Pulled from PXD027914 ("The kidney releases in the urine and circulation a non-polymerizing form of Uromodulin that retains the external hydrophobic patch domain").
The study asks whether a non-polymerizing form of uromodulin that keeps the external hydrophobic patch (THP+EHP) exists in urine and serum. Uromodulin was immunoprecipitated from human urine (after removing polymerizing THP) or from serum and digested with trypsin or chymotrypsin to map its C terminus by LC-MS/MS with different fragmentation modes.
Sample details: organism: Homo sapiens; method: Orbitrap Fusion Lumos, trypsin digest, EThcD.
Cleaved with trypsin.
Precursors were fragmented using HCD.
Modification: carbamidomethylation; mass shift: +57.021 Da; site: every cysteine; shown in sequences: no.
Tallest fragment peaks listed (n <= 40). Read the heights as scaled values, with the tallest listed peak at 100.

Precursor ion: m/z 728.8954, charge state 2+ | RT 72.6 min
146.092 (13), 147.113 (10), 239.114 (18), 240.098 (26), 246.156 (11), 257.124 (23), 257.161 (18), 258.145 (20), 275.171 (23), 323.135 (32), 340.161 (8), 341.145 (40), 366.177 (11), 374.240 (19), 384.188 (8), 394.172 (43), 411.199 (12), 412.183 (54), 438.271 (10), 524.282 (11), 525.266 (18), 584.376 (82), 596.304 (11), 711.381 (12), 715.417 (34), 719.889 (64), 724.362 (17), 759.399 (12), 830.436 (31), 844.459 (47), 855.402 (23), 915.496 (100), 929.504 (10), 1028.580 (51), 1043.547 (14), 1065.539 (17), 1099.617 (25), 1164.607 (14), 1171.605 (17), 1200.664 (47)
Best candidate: QQTALAEMPLVQK (prob. 99%)
Modifications: none
Elemental formula: C63H109N17O20S
Calculated mass: 1455.7755 Da
Cleavages seen: 10 of 12
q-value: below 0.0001
Observed mass: 1455.776 Da
Order taken from the database: P9-L10
Fragment ions:
  147.113 y1
  239.114 b2-H2O
  240.098 b2-NH3
  257.124 b2
  257.161 y2-H2O
  258.145 y2-NH3
  275.171 y2
  340.161 b3-H2O
  341.145 b3-NH3
  374.240 y3
  411.199 b4-H2O
  412.183 b4-NH3
  438.271 internal-PLVQ
  524.282 b5-H2O
  525.266 b5-NH3
  584.376 y5
  596.304 b6-NH3
  715.417 y6
  719.889 parent-H2O++
  724.362 b7-H2O
  844.459 y7
  855.402 b8-H2O
  915.496 y8
  1028.580 y9
  1065.539 b10-H2O
  1099.617 y10
  1164.607 b11-H2O
  1200.664 y11